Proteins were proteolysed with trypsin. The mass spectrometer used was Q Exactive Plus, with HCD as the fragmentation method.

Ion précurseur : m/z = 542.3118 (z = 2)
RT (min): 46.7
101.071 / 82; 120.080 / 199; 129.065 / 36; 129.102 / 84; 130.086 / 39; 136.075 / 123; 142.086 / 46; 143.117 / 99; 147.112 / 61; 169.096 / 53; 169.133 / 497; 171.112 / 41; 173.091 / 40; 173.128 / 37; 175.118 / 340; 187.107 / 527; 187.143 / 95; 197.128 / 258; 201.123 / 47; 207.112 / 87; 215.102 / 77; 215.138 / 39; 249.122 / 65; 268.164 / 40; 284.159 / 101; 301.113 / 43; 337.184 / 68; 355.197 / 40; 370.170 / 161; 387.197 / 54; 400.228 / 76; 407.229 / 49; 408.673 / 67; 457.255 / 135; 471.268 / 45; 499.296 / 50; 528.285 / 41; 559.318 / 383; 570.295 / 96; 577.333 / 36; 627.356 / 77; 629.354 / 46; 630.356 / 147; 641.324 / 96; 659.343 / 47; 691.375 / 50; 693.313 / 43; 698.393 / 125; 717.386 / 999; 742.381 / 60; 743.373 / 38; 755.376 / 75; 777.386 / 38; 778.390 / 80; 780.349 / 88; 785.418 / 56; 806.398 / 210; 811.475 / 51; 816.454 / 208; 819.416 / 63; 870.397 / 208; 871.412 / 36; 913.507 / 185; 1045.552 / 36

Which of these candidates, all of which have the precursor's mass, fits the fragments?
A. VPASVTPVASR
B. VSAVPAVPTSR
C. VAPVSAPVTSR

It is C, VAPVSAPVTSR. b and y ions with a match: 6 for A, 4 for B and 9 for C.

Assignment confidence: near certain, 99%
Peak labels: 143.117 = a2+, 171.112 = b2+, 175.118 = y1+, 268.164 = b3+, 284.159 = internal PVS, 355.197 = internal APVS, 457.255 = y9++, 559.318 = y5+, 630.356 = y6+, 717.386 = y7+, 816.454 = y8+, 913.507 = y9+